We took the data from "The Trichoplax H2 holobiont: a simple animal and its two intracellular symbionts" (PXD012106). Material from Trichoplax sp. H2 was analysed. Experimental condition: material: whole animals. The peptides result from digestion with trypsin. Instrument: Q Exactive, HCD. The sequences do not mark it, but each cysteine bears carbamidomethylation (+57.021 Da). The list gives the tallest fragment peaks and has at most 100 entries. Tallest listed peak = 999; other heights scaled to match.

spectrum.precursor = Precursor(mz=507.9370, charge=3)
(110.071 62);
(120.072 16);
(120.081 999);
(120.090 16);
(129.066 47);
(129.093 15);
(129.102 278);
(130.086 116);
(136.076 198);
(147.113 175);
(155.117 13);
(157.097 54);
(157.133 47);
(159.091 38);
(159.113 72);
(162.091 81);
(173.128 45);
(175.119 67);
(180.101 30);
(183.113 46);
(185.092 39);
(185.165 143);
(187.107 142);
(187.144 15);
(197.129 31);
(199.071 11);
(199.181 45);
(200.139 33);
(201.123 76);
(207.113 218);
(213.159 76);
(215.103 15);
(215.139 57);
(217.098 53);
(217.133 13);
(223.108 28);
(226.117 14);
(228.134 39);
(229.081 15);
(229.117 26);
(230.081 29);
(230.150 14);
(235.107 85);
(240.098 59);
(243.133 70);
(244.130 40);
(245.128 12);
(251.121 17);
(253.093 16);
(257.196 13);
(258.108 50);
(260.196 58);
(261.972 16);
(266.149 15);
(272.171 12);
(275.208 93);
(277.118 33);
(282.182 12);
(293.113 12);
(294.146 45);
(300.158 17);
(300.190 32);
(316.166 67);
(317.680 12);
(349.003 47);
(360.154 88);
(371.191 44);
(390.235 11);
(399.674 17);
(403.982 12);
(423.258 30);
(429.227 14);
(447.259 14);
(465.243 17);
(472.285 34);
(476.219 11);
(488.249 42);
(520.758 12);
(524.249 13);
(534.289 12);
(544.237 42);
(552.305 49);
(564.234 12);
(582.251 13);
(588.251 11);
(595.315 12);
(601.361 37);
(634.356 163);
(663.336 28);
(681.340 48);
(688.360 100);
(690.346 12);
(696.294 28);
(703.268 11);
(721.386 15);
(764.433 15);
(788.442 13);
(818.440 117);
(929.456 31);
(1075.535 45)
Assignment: FSVIEQPSPFDKK, probability 0.99
PTMs: none | Cleavages seen: 8 of 12 | Residues the ladder does not order: F1-S2, V3-I4, E5-Q6, P9-F10
Assignments:
* 120.081 = F immonium
* 129.102 = y1-H2O
* 207.113 = a2
* 147.113 = y1
* 634.356 = y5
* 185.165 = internal VI-CO
* 187.107 = y3-NH3^2
* 818.440 = y7
* 130.086 = y1-NH3
* 275.208 = y2
* 360.154 = internal PFD
* 235.107 = b2
* 213.159 = internal VI
* 243.133 = internal IE
* 316.166 = b3-H2O
* 240.098 = internal EQ-H2O
* 215.139 = internal IE-CO
* 157.097 = internal PS-CO
* 217.098 = b2-H2O
* 258.108 = internal EQ
* 1075.535 = y9
* 371.191 = internal IEQ
* 488.249 = internal PFDK
* 544.237 = internal PSPFD
* 244.130 = internal DK
* 185.092 = internal PS
* 300.190 = internal SVI
* 465.243 = y8-NH3^2
* 721.386 = y6
* 447.259 = b4
* 226.117 = internal QP
* 217.133 = internal PF-CO
* 257.196 = y2-H2O
* 245.128 = internal PF
* 282.182 = internal SVI-H2O
* 317.680 = y5^2
* 390.235 = y3
Apparently also in the isolation window: LDHSENFEEYLK (3+), giving b2 229.117, y2 260.196, y3 423.258, y4 552.305, b5 582.251, y5 681.340, b6 696.294